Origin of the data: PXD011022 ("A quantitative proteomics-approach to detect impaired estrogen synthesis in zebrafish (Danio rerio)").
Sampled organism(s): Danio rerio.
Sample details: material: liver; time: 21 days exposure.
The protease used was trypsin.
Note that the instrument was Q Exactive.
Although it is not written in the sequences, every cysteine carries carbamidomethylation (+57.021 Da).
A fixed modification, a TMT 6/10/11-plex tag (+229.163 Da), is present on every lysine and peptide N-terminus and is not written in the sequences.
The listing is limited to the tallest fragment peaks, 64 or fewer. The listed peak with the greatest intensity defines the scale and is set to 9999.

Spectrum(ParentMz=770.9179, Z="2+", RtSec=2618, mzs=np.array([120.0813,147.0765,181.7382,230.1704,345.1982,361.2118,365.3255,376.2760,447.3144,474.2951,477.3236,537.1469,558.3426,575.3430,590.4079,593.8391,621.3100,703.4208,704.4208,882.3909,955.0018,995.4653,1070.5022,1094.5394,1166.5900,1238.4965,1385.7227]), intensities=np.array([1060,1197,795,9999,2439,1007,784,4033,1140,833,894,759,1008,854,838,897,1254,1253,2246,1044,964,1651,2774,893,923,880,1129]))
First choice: DFETCLVAK (0.90)
Formula: C63[13C]8H115N13[15N]2O20S
Theoretical neutral mass: 1539.8373 Da
Error: -10.4 ppm
Intensity explained: 54%
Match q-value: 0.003
Protein match: Cytoplasmic aconitate hydratase (aco1, F1QM42)
Location: 388-396
Species: Danio rerio
Order not shown by the fragments: F2-E3, T4-C5
What each peak is: 120.0813 F immonium, 230.1704 tag ion, 345.1982 b1+, 376.2760 y1+, 447.3144 y2+, 621.3100 b3+, 882.3909 b5+, 995.4653 b6+, 1094.5394 b7+